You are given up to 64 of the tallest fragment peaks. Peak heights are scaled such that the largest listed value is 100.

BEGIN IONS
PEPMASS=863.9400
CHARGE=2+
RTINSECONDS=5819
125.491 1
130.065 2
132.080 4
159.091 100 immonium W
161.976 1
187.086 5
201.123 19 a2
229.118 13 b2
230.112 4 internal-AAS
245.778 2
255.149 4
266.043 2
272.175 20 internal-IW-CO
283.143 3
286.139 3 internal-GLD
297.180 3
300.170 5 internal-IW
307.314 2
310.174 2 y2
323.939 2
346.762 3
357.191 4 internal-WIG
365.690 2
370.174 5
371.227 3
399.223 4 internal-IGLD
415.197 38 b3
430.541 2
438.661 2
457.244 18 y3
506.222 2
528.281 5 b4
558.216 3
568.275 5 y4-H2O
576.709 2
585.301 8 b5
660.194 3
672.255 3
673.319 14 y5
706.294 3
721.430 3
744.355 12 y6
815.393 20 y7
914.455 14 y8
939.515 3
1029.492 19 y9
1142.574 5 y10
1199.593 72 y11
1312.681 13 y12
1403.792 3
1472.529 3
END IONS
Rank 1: DIWIGLDVAASEFYK
Chance of being right: 99%
Mods: none; Intensity explained: 85%; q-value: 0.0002; Neutral mass: 1725.865 Da; Residues the ladder does not order: D1-I2, S11-E12, Y14-K15

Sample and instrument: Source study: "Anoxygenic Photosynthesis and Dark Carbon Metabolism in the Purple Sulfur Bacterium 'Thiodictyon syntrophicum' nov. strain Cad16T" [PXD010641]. The analysed material came from Candidatus Thiodictyon syntrophicum str. Cad16. The sample: strain: Cad16T; genome: GCA_002813775.1; material: cells from in situ dialysis bag culture; medium: autotrophic Pfennig's medium II; setting: Lake Cadagno chemocline, in situ. Proteolysis: trypsin. For these measurements the instrument was Q Exactive and fragmentation was done by HCD.